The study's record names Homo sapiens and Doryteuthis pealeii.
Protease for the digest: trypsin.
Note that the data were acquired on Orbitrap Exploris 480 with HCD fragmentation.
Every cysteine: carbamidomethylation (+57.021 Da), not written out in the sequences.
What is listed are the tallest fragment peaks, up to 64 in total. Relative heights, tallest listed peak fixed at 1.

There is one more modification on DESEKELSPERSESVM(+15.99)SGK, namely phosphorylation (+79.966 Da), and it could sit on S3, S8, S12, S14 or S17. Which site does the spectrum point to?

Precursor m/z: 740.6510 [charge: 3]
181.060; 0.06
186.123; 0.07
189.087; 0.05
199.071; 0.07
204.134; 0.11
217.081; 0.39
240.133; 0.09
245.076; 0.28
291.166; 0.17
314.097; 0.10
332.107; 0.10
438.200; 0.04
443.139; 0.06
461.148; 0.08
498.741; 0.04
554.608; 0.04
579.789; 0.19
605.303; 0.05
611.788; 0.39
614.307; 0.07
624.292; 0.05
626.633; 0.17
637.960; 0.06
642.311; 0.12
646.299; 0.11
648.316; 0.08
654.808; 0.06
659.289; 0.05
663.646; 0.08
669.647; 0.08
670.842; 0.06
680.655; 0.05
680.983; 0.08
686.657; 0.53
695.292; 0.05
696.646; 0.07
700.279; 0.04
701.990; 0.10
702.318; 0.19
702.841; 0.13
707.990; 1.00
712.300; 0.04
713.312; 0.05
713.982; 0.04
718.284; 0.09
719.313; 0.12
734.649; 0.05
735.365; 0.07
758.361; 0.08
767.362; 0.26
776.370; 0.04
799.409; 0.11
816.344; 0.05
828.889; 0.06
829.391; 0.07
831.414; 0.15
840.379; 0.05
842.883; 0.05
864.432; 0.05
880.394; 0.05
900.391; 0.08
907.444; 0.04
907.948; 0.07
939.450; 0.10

Evidence: y9 2+ at 498.741, y11 2+ at 611.788 and y8 at 840.379. Fits S8. Does not fit S12. Modification at S8 explains b3 at 332.107, b4 at 461.148 and b6 at 718.284; modification at S3 does not. The observation of y11 2+ at 611.788, y6 at 624.292 and y8 at 840.379 is consistent with S8 and inconsistent with S14. The answer is S8, corresponding to DESEKELS(+79.97)PERSESVM(+15.99)SGK.

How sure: confident, 99%
Peak annotations: y2 = 204.134; y3 = 291.166; y4 = 438.200; y6 = 624.292; y8 = 840.379; y9 2+ = 498.741; y11 2+ = 611.788; y12 2+ = 695.292; y14 2+ = 816.344; y15 2+ = 880.394; y17 3+ = 659.289; b2 = 245.076; b3 = 332.107; b4 = 461.148; b6 = 718.284; y2-H2O = 186.123; y11-CH4SO 2+ = 579.789; y12-H3PO4 2+ = 646.299; y13-H3PO4 2+ = 702.841; y14-H3PO4 2+ = 767.362; y15-H3PO4 2+ = 831.414; y17-H3PO4 2+ = 939.450; b3-H2O = 314.097; b4-H2O = 443.139; b6-H2O = 700.279; b8-H3PO4 = 900.391; b15-H3PO4 2+ = 842.883; a2 = 217.081; parent-H3PO4 3+ = 707.990; parent-CH4SO 3+ = 719.313; parent-H2O 3+ = 734.649